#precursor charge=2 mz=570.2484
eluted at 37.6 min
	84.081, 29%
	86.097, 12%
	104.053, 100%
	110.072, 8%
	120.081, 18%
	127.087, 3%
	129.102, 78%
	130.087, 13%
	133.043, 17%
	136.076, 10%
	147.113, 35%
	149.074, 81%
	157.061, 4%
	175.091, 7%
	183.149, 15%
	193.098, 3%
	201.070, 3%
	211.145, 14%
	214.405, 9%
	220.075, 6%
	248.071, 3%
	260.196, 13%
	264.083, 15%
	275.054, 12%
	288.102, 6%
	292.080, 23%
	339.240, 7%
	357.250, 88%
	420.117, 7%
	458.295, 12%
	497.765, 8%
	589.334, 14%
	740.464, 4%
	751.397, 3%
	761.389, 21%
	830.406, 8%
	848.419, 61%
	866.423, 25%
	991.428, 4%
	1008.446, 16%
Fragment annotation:
84.081: immonium K-NH3
86.097: immonium L/I
104.053: immonium M
129.102: y(1)-H2O
130.087: y(1)-NH3
133.043: immonium C(cam)
147.113: y(1)
183.149: internal PL-CO
211.145: internal PL
220.075: internal C[Carbamidomethyl]S-CO
248.071: internal C[Carbamidomethyl]S
260.196: y(2)
264.083: a(2)
292.080: b(2)
339.240: y(3)-H2O
357.250: y(3)
420.117: internal C[Carbamidomethyl]SGD
458.295: y(4)
589.334: y(5)
761.389: y(7)
830.406: y(8)-H2O
848.419: y(8)
991.428: y(9)-NH3
1008.446: y(9)
Peptide matches:
#1 MC[Carbamidomethyl]SGDMTPLK [confident]
Modified residues: carbamidomethylation on C2; Formula: C45H78N12O16S3; Monoisotopic mass: 1138.4821 Da; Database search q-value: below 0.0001; Source protein: Tr-type G domain-containing protein (DPMN_107685, A0A9D4K7C8); Measured neutral mass: 1138.482 Da; Order not shown by the fragments: G4-D5

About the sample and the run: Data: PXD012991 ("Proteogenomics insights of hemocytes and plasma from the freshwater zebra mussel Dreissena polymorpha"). The sample originates from Dreissena polymorpha. The proteins underwent trypsin digestion. Spectra from Q Exactive.